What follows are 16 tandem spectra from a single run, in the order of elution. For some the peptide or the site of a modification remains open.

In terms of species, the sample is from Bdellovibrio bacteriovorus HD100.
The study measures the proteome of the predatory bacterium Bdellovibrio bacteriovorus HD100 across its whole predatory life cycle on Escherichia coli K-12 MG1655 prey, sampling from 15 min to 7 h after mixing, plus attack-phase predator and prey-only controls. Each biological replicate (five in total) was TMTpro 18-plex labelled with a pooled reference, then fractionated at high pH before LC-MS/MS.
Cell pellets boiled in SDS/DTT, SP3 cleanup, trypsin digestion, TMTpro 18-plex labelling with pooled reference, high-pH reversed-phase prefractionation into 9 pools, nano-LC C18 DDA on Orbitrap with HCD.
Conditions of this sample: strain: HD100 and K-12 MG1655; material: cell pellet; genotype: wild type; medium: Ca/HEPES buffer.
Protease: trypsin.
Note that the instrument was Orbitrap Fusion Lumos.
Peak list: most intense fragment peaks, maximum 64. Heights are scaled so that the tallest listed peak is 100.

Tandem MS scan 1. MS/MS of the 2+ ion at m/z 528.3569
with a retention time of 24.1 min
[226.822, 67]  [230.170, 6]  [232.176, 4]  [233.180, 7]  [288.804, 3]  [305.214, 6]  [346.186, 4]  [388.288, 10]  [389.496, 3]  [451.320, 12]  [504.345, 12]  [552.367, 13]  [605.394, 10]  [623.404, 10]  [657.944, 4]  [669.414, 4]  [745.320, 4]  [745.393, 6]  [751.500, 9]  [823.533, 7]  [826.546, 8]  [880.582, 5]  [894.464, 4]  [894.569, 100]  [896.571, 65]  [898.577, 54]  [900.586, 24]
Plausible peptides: not identified
Neutral mass: 1054.699 Da

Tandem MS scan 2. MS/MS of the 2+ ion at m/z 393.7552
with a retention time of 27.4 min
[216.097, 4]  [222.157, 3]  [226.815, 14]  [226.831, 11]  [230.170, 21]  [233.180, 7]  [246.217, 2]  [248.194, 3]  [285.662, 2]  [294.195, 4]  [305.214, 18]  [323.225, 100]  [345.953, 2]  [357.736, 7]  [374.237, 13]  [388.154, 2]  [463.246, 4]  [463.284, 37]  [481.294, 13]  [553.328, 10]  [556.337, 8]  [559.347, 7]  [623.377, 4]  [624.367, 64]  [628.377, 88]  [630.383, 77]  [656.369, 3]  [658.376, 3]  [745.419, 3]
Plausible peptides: unknown
Neutral mass: 785.496 Da

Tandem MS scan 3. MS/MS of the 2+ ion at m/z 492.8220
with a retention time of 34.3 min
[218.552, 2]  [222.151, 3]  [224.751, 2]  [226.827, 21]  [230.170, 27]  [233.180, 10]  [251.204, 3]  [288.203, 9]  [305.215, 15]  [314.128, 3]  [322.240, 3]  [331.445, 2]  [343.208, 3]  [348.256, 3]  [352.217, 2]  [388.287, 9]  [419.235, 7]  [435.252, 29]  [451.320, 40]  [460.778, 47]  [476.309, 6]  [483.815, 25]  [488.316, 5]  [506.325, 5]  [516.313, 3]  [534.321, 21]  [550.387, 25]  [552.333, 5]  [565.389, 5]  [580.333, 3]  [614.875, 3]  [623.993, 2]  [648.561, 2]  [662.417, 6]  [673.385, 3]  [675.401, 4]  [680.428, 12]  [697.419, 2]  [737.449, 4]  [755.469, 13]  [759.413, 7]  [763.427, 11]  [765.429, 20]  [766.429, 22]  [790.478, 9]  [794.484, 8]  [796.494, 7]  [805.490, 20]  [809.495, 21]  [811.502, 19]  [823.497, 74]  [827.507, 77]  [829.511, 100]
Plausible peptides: unidentified
Neutral mass: 983.629 Da

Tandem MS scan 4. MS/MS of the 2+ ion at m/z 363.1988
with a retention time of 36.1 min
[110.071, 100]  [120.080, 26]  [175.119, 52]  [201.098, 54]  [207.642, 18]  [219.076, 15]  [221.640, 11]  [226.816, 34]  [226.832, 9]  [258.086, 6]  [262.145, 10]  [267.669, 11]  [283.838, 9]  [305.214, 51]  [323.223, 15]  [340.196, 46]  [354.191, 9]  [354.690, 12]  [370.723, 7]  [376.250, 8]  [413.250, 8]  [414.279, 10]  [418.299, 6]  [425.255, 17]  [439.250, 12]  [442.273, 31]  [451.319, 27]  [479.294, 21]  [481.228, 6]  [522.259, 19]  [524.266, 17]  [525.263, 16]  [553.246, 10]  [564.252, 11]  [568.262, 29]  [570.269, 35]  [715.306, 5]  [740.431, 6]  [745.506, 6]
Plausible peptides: no reliable match
Neutral mass: 724.383 Da

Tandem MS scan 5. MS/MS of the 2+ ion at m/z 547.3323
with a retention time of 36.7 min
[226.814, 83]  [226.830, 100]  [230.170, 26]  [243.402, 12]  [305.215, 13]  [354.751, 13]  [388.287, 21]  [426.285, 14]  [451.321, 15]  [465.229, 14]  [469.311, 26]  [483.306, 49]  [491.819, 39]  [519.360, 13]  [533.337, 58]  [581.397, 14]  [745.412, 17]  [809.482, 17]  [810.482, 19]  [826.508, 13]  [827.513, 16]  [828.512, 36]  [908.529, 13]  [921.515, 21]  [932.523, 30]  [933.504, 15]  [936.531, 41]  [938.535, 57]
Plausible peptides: no confident match
Neutral mass: 1092.650 Da

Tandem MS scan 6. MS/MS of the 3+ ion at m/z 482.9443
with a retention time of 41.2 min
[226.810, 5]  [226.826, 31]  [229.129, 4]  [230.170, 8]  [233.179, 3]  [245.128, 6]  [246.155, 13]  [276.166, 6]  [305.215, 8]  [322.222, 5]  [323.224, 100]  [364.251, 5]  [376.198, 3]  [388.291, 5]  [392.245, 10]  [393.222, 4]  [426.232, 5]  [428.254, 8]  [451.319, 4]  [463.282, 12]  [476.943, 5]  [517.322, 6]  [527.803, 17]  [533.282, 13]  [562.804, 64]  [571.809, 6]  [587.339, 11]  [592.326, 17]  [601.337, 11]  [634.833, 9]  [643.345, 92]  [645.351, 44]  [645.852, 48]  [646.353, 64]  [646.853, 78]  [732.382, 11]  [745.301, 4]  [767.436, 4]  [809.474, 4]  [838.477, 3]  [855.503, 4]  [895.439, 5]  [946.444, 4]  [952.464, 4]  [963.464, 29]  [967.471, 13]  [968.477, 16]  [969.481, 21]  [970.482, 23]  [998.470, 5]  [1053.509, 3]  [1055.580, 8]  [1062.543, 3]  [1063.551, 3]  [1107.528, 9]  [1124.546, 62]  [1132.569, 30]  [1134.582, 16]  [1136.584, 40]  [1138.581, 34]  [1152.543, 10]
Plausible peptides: not identified
Neutral mass: 1445.811 Da

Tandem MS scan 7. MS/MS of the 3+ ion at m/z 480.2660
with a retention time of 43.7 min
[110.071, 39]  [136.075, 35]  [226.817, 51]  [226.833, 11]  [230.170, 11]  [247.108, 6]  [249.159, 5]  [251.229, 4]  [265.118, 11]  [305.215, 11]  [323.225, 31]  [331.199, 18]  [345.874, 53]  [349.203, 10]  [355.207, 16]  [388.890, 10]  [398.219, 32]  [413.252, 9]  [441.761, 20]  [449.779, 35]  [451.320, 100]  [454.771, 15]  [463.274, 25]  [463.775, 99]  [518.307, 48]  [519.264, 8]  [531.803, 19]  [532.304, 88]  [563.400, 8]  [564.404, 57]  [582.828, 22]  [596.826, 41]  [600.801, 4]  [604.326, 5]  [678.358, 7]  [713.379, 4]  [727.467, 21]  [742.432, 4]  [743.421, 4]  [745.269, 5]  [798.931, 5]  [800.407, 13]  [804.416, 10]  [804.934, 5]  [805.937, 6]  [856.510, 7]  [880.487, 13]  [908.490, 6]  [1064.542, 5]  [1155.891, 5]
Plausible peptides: unknown
Neutral mass: 1437.776 Da

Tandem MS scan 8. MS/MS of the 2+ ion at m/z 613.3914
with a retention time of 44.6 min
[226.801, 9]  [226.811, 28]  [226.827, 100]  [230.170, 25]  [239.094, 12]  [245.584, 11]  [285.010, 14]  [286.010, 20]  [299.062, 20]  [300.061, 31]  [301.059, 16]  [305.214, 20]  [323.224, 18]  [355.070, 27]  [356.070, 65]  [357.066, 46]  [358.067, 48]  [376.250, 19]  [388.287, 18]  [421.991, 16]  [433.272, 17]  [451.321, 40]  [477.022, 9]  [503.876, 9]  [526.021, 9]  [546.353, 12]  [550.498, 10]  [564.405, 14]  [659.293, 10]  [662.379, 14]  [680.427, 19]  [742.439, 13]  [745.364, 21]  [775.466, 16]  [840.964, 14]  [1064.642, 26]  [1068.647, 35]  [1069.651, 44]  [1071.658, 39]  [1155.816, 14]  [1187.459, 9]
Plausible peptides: no peptide assigned
Neutral mass: 1224.768 Da

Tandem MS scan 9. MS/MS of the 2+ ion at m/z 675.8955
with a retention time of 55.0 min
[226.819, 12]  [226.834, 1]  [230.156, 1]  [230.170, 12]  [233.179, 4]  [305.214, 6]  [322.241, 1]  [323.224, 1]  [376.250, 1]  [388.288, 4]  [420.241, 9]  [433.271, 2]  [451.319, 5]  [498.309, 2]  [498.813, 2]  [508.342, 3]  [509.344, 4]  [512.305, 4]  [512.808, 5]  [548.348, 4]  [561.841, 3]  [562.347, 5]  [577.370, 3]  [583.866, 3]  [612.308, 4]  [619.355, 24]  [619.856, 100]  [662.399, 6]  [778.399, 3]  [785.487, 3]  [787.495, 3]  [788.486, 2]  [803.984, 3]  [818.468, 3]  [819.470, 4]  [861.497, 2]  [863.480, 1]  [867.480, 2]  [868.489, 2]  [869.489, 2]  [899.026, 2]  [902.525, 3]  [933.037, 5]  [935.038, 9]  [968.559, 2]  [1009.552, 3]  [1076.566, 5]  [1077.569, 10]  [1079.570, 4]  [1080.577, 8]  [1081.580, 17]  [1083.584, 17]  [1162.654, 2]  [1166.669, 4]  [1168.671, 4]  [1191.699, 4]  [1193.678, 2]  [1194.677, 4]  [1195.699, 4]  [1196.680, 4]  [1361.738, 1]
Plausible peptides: not identified
Neutral mass: 1349.776 Da

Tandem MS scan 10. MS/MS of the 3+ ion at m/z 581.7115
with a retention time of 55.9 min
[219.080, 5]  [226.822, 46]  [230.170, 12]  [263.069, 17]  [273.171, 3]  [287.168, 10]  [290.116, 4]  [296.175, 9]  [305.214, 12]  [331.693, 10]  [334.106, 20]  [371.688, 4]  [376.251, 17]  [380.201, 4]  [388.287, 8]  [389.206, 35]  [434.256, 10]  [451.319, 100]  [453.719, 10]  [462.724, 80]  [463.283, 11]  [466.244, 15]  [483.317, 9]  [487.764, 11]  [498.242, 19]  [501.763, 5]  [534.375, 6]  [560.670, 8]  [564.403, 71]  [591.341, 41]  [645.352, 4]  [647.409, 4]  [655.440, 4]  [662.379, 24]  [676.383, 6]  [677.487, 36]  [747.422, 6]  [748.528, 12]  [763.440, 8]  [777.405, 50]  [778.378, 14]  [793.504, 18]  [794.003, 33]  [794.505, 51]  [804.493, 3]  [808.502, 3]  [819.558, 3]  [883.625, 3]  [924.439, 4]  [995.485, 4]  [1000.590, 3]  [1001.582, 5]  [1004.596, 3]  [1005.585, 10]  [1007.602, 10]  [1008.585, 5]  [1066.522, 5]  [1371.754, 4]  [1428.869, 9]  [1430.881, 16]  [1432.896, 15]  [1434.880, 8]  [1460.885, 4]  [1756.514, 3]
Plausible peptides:
#1 (+304.21)-ELAEK(+304.21)LK(+304.21) - very low
#2 (+304.21)-EIEAIK(+304.21)K(+304.21) - very low
Neutral mass: 1742.113 Da
Marked peaks for the first candidate:
451.319	y1+
564.403	y2+
655.440	y6++
434.256	b1+
747.422	b4+
305.214	intact tag
Looks chimeric with: (+304.21)-ASQADM(+15.99)AALIK(+304.21), 3+, precursor 581.67. Ions: b2+ 463.283, b3+ 591.341, b4+ 662.379, y3+ 677.487, y4+ 748.528, b5+ 777.405, y5+ 819.558, b6+ 924.439, b8+ 1066.522

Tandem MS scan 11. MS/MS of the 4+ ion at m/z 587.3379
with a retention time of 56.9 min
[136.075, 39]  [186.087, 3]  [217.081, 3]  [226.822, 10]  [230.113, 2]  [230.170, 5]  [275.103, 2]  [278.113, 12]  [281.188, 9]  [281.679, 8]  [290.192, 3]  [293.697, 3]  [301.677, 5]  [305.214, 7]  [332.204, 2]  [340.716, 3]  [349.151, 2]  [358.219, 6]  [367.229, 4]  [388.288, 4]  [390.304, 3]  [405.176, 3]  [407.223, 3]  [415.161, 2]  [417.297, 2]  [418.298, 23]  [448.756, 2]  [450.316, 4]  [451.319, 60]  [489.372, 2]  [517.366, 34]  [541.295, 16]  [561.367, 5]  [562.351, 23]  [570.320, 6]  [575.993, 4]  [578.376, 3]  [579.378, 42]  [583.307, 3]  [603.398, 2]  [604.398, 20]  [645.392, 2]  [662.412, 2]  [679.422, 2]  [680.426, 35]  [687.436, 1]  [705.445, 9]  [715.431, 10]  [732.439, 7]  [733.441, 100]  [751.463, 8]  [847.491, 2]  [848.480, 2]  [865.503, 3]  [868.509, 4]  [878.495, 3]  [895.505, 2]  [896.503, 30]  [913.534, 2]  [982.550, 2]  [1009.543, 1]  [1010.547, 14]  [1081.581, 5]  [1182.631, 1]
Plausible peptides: no confident match
Neutral mass: 2345.322 Da

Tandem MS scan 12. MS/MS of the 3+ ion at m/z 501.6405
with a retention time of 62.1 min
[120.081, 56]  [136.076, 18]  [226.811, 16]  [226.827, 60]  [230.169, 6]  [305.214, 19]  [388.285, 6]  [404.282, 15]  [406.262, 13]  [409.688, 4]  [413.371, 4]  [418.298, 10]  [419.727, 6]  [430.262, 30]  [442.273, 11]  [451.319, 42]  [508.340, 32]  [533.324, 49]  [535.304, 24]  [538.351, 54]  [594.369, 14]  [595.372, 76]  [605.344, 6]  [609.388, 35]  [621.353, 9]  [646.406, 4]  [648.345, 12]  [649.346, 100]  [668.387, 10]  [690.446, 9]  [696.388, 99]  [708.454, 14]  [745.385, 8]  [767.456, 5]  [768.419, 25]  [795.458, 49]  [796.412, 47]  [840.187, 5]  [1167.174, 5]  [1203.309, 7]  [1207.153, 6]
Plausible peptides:
#1 (+304.21)-VEYVVASK(+304.21) - very high
Mass error: -0.3 ppm | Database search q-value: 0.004 | Neutral mass: 1501.900 Da
Marked peaks:
451.319	y1+
538.351	y2+
609.388	y3+
708.454	y4+
404.282	b1+
533.324	b2+
696.388	b3+
795.458	b4+
690.446	y4-H2O+
668.387	a3+
767.456	a4+
136.076	Y immonium
305.214	intact tag

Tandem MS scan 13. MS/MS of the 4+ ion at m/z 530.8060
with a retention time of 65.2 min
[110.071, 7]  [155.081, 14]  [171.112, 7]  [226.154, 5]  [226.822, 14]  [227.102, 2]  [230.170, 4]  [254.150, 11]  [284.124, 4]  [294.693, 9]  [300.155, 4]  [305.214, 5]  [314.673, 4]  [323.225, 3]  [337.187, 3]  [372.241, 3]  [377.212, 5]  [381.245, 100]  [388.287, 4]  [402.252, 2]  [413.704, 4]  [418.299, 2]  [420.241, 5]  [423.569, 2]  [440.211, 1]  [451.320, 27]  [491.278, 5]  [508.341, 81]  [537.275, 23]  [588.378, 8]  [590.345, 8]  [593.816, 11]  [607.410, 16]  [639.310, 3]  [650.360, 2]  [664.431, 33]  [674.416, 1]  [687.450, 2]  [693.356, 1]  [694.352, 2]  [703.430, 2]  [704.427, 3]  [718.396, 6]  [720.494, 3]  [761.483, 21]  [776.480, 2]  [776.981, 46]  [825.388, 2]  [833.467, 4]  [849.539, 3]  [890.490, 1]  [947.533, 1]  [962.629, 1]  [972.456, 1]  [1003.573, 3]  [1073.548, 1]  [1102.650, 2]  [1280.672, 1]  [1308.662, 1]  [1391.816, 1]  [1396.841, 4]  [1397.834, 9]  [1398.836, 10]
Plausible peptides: none found
Neutral mass: 2119.195 Da

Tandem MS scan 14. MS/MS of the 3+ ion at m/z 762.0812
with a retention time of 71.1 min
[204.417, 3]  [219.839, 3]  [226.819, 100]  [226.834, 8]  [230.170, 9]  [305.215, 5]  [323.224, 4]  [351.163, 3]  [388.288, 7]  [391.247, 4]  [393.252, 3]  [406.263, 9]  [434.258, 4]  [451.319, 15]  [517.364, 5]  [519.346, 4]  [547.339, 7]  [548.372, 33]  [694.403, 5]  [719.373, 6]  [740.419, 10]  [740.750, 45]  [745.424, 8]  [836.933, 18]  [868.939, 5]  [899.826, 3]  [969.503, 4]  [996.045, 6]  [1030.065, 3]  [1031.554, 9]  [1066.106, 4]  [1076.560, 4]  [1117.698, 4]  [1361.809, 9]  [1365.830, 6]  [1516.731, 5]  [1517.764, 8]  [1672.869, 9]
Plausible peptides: none found
Neutral mass: 2283.222 Da

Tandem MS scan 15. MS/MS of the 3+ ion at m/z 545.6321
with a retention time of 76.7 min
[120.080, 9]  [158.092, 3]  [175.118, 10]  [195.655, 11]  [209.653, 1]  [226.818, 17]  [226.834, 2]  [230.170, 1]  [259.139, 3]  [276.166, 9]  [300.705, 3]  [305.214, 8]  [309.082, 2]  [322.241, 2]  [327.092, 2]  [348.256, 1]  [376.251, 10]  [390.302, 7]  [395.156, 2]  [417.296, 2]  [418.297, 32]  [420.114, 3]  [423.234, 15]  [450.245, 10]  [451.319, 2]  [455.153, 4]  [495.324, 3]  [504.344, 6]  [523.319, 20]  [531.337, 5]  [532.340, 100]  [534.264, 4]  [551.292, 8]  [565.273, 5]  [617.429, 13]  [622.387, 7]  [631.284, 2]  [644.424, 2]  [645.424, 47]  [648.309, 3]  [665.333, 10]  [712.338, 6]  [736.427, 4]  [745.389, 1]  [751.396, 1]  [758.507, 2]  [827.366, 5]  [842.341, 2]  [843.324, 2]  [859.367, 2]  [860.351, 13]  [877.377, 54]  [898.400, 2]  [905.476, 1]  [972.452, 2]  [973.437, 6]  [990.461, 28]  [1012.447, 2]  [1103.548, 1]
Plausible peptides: no reliable match
Neutral mass: 1633.874 Da

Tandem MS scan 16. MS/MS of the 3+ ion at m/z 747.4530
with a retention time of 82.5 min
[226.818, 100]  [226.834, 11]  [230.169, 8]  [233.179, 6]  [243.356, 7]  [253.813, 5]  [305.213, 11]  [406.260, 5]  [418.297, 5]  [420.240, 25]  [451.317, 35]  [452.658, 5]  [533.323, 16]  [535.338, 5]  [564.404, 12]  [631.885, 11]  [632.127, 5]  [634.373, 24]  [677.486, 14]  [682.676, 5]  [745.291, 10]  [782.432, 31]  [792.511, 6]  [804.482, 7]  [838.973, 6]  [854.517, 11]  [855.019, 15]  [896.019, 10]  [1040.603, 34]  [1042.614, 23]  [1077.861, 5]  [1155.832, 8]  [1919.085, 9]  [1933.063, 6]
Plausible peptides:
#1 (+304.21)-DIPK(+304.21)EAWDIIK(+304.21) - very high
Mass error: -1.2 ppm | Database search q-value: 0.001 | Neutral mass: 2239.337 Da
Marked peaks:
451.317	y1+
564.404	y2+
677.486	y3+
792.511	y4+
854.517	y9++
420.240	b1+
533.323	b2+
631.885	b6++
782.432	b8++
838.973	b9++
305.213	intact tag
855.019	y9++ isotope